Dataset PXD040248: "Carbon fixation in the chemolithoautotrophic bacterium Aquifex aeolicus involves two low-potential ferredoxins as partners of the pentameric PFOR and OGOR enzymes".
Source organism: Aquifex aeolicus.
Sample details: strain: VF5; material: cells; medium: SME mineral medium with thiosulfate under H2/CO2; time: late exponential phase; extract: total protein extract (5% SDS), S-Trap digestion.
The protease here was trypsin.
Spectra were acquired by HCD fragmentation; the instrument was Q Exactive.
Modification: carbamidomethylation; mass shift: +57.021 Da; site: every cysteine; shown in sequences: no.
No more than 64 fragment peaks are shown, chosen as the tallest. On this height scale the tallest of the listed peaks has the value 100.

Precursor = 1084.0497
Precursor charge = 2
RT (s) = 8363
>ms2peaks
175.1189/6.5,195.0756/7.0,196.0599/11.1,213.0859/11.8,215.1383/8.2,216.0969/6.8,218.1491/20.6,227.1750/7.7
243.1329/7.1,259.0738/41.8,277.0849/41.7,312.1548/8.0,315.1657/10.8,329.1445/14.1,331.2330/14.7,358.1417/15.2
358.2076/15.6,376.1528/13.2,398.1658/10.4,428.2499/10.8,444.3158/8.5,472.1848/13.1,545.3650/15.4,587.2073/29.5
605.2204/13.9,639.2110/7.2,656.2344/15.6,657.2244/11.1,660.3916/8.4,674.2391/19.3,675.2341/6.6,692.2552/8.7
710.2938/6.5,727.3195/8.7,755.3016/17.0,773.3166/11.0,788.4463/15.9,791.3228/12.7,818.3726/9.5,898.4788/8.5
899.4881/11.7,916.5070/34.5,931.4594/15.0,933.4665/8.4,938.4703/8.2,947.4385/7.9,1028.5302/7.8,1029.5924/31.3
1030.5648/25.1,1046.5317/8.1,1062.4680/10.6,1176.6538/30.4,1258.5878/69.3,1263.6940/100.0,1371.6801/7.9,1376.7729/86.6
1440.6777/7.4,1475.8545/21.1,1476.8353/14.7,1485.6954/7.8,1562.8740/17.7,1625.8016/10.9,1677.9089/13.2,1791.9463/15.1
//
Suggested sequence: EM[+15.9949]VNDSVISFIQQDTLLAK
Estimated probability: 99%
Mods: oxidation on M2 | Elemental formula: C94H155N23O33S | Theoretical neutral mass: 2166.0878 Da | Error: -1.4 ppm | Explained intensity: 66% | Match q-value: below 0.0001 | From protein: Phosphate-specific transport system accessory protein PhoU homolog (phoU, O67053) | Location: 126-144 | Organism: Aquifex aeolicus | Order not shown by the fragments: E1-M2, A18-K19
Interpreted peaks: b2-CH4SO at 213.0859; TL internal at 215.1383; y2 at 218.1491; LL internal at 227.1750; b2-H2O at 259.0738; b2 at 277.0849; b3-CH4SO at 312.1548; VND internal at 329.1445; y3 at 331.2330; b3-H2O at 358.1417; b3 at 376.1528; y4 at 444.3158; b4-H2O at 472.1848; y5 at 545.3650; b5-H2O at 587.2073; b5 at 605.2204; y6 at 660.3916; b6-H2O at 674.2391; b6-NH3 at 675.2341; b6 at 692.2552; b7-CH4SO at 727.3195; b7-H2O at 773.3166; y7 at 788.4463; b7 at 791.3228; y8-NH3 at 899.4881; y8 at 916.5070; y9 at 1029.5924; y10 at 1176.6538; y11 at 1263.6940; y12 at 1376.7729; y13 at 1475.8545; y14 at 1562.8740; y15 at 1677.9089; y16 at 1791.9463